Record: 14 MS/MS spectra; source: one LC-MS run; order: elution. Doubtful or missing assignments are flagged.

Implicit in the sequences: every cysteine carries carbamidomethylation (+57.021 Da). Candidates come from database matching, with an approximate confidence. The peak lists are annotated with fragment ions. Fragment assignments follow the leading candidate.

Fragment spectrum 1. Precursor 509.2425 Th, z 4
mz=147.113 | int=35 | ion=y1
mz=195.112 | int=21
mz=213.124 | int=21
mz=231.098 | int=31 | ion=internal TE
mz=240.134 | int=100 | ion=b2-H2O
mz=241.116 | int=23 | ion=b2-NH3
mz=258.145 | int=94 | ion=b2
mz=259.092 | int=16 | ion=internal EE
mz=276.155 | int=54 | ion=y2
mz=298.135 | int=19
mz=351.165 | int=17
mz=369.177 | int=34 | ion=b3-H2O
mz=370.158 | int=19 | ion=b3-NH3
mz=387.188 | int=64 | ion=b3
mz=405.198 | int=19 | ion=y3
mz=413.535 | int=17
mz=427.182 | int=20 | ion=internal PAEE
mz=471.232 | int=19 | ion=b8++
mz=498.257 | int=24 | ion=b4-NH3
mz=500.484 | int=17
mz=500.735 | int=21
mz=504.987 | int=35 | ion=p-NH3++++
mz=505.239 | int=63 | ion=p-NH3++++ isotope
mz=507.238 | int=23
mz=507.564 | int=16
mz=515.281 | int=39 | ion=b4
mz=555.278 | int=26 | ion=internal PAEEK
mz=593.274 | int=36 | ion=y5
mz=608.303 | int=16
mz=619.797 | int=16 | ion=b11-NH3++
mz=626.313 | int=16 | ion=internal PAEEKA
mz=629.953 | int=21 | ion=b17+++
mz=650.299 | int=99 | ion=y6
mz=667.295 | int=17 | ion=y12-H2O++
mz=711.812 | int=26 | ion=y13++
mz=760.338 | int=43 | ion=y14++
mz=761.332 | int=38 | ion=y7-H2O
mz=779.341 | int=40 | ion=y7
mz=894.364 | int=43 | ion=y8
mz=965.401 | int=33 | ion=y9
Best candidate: KEEKPAEEKADEGSTEEK
Conf.: 99%
Alternative assignments: none
Chemical formula: C83H136N22O37 | Theoretical neutral mass: 2032.9437 Da

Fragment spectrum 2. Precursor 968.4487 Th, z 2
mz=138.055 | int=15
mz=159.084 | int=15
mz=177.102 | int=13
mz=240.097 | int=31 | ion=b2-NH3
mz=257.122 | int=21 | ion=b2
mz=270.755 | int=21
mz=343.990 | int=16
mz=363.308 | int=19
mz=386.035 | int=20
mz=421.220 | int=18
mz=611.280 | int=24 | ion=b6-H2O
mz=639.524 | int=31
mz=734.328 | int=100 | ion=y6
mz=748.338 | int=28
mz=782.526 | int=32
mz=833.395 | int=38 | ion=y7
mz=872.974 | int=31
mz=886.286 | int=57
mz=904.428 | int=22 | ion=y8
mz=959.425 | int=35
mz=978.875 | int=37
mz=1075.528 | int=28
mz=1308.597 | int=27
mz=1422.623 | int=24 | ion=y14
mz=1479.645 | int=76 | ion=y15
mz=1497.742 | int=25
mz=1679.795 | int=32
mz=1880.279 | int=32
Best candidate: QQSLGDGGTSTAVSNEEQK
Conf.: 90%
Alternative assignments: none
Chemical formula: C76H126N24O35 | Theoretical neutral mass: 1934.8817 Da

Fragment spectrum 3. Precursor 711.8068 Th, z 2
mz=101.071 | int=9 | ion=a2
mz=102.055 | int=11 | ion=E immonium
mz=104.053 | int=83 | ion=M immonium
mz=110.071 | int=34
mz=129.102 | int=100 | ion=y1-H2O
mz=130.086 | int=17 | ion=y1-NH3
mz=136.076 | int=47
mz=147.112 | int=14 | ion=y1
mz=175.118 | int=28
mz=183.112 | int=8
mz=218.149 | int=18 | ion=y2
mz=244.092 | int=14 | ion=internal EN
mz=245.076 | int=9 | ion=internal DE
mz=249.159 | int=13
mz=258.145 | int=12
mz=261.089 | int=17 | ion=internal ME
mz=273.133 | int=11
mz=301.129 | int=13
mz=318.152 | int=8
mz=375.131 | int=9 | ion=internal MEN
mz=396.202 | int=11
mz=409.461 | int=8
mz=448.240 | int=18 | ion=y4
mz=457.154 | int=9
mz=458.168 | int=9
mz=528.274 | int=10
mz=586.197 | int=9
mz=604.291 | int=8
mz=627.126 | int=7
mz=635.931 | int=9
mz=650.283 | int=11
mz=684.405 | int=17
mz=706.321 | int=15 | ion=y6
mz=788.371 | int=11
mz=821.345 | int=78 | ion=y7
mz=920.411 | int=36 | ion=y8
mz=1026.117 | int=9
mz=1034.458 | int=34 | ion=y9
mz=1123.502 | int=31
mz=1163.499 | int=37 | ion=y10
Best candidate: AGMENVDEETEAK
Conf.: 99%
Alternative assignments: none
Chemical formula: C56H91N15O26S | Theoretical neutral mass: 1421.5980 Da

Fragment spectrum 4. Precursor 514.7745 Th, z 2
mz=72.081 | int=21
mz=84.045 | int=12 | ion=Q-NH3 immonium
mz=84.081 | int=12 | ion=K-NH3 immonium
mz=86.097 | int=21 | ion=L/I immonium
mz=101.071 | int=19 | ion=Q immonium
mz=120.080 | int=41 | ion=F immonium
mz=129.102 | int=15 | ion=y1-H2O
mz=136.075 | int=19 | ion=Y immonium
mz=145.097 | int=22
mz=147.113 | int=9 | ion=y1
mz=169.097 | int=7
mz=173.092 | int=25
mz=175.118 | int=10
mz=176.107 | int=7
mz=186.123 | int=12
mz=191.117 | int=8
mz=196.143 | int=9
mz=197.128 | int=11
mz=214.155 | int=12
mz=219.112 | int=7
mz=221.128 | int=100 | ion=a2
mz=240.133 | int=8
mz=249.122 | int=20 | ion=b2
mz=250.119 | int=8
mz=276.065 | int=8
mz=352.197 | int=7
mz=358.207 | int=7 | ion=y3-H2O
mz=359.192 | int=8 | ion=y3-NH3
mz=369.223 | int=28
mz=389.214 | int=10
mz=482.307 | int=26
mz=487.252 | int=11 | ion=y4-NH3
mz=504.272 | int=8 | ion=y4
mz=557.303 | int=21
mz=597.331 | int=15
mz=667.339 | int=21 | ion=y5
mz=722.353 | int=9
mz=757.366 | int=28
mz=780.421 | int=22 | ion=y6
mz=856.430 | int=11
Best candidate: TFLYQQTK
Conf.: 99%
Alternative assignments: none
Chemical formula: C48H73N11O14 | Theoretical neutral mass: 1027.5338 Da
Probably mixed in: TAVCDIPPR [z=2] - b2 173.092, y1 175.118, y3 369.223, y4 482.307, y5 597.331, y6 757.366, y7 856.430

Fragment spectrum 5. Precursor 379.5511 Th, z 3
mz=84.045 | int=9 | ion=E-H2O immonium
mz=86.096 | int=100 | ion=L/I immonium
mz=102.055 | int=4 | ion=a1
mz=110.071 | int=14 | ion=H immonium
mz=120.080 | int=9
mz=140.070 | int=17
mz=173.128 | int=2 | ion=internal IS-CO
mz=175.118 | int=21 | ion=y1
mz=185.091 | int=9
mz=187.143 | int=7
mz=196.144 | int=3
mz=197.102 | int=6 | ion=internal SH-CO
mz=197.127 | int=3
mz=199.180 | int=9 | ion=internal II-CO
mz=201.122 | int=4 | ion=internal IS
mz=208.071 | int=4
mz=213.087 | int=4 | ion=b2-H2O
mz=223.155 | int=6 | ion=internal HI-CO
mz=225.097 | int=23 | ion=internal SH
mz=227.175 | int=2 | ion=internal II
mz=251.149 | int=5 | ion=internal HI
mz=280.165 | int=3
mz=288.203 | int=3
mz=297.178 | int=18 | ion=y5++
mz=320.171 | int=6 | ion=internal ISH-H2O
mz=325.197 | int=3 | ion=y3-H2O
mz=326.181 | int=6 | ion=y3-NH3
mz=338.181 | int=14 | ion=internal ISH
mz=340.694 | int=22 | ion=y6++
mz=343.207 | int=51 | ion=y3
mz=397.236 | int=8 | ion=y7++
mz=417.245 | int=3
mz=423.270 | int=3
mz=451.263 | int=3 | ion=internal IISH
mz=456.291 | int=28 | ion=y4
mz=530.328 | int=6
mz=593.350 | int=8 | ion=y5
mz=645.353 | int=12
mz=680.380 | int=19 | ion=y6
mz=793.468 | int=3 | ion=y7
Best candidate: ETIISHIPAR
Conf.: 99%
Alternative assignments: none
Chemical formula: C50H85N15O15 | Theoretical neutral mass: 1135.6350 Da

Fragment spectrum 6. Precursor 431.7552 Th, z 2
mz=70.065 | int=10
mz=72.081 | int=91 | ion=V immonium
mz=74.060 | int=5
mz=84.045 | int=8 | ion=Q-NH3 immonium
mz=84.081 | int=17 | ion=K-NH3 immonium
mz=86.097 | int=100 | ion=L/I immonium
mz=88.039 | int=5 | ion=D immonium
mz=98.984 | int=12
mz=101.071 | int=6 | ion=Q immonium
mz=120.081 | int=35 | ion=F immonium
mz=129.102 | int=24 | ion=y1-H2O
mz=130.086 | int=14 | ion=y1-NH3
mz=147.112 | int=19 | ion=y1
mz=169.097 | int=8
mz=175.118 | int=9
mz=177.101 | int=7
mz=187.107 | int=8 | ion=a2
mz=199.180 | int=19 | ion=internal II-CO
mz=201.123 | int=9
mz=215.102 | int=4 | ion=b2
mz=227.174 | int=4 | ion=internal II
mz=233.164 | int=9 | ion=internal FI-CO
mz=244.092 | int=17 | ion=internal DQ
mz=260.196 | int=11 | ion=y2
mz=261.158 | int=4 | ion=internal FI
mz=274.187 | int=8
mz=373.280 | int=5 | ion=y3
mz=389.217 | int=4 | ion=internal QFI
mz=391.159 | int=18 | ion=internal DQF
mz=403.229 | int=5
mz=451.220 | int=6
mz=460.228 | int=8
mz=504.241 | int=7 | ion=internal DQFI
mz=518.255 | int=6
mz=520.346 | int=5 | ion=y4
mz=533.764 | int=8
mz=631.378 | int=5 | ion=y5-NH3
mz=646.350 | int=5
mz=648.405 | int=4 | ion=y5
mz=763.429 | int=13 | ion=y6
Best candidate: VDQFIIK
Conf.: 99%
Alternative assignments: none
Chemical formula: C41H67N9O11 | Theoretical neutral mass: 861.4960 Da

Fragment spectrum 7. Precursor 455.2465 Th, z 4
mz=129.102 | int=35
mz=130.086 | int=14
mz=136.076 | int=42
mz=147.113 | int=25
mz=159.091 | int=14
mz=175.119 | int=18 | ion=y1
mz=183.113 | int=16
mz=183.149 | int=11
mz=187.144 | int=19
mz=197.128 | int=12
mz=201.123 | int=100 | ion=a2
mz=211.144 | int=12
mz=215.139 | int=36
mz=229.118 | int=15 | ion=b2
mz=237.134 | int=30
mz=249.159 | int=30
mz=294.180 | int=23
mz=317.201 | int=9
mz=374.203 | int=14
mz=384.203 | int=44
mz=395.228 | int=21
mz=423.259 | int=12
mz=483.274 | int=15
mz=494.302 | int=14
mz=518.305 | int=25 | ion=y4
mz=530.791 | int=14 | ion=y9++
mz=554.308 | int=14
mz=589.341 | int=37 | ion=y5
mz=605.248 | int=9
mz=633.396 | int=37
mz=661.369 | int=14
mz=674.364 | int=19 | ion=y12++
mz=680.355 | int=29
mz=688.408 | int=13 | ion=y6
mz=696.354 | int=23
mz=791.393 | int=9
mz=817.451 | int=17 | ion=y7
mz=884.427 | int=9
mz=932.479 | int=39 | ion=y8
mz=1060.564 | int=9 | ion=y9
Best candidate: DLEISSLKDEVANTKR
Conf.: 99%
Alternative assignments: none
Chemical formula: C76H132N22O29 | Theoretical neutral mass: 1816.9531 Da
Probably mixed in: VHFVAEGEVTFK [z=3] - y1 147.113, b2 237.134, y2 294.180, b3 384.203, y3 395.228, b4 483.274, b5 554.308

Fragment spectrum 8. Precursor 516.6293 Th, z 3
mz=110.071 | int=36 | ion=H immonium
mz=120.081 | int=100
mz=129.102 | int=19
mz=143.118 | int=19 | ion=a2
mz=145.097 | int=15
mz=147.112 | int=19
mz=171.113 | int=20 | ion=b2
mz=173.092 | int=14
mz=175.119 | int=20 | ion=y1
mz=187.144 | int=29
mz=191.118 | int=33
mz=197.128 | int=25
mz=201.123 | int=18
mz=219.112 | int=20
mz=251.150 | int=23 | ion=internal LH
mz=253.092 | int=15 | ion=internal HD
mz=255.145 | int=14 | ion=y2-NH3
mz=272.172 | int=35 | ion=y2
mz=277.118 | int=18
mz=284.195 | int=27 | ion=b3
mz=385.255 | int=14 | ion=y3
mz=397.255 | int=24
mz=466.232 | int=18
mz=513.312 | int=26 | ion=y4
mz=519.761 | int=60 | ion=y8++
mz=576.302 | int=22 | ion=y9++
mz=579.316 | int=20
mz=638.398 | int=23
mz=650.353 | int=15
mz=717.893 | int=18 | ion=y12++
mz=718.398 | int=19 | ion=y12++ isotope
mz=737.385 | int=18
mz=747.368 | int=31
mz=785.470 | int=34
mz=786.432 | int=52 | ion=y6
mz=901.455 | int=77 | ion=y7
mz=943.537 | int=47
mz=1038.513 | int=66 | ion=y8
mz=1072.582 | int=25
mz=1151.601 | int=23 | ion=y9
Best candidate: LGLLLHDCLQIPR
Conf.: 99%
Alternative assignments: none
Chemical formula: C69H118N20O18S | Theoretical neutral mass: 1546.8654 Da

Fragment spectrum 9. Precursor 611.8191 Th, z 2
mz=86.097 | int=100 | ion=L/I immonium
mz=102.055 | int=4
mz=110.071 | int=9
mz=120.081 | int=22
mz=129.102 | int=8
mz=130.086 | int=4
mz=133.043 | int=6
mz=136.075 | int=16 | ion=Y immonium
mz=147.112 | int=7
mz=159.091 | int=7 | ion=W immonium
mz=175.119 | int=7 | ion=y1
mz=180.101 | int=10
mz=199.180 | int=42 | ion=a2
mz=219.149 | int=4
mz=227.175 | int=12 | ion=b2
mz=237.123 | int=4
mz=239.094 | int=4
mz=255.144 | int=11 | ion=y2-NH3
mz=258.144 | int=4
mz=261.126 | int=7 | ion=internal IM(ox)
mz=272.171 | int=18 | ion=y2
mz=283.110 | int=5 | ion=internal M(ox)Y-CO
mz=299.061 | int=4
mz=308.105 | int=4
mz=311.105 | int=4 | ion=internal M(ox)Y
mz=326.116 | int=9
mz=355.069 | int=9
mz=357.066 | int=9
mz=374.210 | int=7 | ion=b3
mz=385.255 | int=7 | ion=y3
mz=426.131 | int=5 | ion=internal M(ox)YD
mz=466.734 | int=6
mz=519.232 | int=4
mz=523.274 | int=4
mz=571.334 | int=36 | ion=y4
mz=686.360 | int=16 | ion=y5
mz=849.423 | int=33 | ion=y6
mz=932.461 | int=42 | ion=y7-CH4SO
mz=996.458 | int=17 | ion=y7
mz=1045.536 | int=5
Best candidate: IIM(ox)YDWLPR
Conf.: 99%
Alternative assignments: none
Chemical formula: C58H87N13O14S | Theoretical neutral mass: 1221.6216 Da

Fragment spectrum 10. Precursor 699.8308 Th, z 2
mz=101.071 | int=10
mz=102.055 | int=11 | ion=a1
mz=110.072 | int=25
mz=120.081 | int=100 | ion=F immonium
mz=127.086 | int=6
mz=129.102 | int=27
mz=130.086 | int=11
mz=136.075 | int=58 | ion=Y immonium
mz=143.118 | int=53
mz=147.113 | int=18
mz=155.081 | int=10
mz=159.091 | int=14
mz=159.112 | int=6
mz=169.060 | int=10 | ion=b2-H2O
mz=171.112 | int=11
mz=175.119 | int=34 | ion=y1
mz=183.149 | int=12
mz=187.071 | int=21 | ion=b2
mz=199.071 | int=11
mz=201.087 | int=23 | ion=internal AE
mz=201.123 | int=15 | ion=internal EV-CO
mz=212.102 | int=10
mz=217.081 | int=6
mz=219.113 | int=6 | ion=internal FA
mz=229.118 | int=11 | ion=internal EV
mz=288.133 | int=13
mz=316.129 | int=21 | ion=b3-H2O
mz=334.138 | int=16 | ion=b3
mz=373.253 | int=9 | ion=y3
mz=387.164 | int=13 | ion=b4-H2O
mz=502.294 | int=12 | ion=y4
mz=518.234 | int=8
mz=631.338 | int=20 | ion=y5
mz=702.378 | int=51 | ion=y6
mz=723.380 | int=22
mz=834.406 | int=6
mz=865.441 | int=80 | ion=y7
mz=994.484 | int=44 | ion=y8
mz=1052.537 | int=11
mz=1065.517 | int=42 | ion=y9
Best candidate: EGFAEYAEEVVR
Conf.: 99%
Alternative assignments: none
Chemical formula: C62H91N15O22 | Theoretical neutral mass: 1397.6463 Da

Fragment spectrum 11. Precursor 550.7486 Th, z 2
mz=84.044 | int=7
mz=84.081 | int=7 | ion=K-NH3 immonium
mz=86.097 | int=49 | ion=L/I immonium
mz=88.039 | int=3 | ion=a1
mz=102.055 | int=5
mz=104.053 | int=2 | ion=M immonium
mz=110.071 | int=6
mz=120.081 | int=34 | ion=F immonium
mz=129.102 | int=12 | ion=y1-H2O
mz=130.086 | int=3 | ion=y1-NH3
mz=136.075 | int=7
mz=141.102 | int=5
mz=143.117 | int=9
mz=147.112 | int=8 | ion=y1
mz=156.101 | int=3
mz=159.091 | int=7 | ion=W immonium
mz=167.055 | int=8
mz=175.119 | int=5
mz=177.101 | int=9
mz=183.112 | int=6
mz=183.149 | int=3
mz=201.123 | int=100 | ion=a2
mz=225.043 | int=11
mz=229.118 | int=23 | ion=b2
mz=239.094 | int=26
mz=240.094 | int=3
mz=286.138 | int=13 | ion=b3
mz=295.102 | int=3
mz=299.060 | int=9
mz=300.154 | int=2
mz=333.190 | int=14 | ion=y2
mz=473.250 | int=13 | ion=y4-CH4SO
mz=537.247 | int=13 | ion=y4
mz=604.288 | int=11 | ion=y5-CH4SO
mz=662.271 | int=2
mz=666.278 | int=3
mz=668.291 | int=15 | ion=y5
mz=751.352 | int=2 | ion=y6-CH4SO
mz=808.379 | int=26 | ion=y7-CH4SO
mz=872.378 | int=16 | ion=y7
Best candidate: DLGFMGM(ox)WK
Conf.: 98%
Alternative assignments: none
Chemical formula: C50H73N11O13S2 | Theoretical neutral mass: 1099.4831 Da

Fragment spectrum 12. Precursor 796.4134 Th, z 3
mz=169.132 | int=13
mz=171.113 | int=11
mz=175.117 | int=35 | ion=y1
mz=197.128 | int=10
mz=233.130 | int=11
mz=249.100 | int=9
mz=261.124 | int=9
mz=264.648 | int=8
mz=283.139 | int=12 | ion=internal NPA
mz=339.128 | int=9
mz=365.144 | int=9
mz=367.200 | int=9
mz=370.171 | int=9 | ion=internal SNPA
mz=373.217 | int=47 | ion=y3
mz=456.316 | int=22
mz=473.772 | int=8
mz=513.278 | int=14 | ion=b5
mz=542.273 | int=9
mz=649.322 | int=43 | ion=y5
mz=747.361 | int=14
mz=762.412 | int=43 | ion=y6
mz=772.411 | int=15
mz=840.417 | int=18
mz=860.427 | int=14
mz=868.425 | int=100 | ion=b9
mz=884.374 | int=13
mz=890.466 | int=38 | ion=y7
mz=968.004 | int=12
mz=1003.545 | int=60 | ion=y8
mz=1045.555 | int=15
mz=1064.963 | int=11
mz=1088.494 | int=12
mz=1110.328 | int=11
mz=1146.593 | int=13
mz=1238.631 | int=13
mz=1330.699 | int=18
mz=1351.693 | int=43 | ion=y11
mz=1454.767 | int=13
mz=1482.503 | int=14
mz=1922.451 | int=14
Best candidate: SRPTAPGSNPANSFLQLFEPTR
Conf.: 90%
Alternative assignments: none
Chemical formula: C105H163N31O33 | Theoretical neutral mass: 2386.2030 Da

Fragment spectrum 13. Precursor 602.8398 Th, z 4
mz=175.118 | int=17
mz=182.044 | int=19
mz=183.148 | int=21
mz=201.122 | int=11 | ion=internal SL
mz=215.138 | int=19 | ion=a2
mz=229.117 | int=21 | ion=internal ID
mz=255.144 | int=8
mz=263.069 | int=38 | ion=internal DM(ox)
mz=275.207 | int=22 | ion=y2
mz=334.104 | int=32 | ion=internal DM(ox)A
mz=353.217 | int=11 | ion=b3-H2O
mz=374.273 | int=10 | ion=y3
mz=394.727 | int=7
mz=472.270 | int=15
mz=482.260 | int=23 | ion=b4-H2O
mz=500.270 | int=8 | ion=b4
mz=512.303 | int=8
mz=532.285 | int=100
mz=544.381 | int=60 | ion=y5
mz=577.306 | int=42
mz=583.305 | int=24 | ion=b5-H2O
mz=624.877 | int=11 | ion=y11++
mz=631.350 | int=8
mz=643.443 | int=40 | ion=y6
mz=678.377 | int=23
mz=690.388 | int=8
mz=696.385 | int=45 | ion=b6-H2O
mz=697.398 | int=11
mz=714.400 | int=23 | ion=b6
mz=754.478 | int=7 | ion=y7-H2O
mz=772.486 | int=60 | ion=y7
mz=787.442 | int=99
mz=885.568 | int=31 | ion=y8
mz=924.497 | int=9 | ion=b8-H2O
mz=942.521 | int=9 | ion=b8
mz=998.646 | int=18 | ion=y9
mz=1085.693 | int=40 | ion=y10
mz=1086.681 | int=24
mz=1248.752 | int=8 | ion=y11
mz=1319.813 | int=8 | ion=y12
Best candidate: EIKETLIDM(ox)AYSLIEVGLVKK
Conf.: 99%
Alternative assignments: none
Chemical formula: C109H186N24O34S | Theoretical neutral mass: 2407.3284 Da

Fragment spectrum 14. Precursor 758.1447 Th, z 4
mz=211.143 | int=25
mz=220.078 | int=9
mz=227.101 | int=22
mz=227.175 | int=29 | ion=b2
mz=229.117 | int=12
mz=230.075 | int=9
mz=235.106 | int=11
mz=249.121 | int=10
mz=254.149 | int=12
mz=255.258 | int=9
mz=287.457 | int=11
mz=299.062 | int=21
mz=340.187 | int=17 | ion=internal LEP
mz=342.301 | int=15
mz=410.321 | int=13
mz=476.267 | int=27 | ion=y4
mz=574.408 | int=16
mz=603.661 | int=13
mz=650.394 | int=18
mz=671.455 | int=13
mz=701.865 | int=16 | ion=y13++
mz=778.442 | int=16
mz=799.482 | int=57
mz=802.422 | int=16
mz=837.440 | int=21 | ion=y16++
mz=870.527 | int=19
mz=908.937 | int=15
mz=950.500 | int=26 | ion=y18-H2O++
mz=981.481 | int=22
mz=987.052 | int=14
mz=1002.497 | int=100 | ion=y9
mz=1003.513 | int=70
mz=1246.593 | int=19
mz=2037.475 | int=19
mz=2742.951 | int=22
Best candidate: LLEPIVSMNDMLASLANSKPTVNDTDLK
Conf.: 60%
Alternative assignments: none

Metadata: Sample species: Mytilus edulis. Sample details: material: digestive gland mitochondria; extract: phosphoprotein enrichment; treatment: normoxic control. The protease used was trypsin. The instrument in this experiment was Q Exactive.